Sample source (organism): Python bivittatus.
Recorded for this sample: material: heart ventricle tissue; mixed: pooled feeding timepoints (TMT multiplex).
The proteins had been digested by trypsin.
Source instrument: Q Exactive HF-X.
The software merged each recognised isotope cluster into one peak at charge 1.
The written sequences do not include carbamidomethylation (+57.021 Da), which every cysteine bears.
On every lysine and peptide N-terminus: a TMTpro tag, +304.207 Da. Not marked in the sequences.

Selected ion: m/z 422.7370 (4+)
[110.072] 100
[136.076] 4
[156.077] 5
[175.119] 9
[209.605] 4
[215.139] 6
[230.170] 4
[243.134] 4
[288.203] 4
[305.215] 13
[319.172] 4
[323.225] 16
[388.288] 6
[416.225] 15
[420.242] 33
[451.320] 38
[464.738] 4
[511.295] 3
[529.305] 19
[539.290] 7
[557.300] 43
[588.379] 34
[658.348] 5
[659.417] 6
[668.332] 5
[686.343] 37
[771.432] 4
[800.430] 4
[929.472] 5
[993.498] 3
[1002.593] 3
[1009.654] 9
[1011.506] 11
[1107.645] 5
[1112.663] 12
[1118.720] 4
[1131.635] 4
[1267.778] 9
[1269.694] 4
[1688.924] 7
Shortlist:
#1 N(deam)HEIETAHK - 99%
Molecular formula: C61[13C]14H120N16[15N]4O23 | Calculated mass: 1686.9186 Da | Precursor mass error: +0.2 ppm | Share of listed intensity explained: 72% | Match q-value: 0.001 | Protein match: Low molecular weight phosphotyrosine protein phosphatase (ACP1, A0A9F2R7W3) | Position in protein: 66-74 | Measured neutral mass: 1686.919 Da | Residues the ladder does not order: I4-E5
Peak labels:
110.072,imm(H)
215.139,EI-CO internal
243.134,EI internal
305.215,tag ion
420.242,b1
451.320,y1
464.738,b5++
529.305,a2
539.290,b2-H2O
557.300,b2
588.379,y2
658.348,a3
659.417,y3
668.332,b3-H2O
686.343,b3
1002.593,y6
1011.506,b6-H2O
1131.635,y7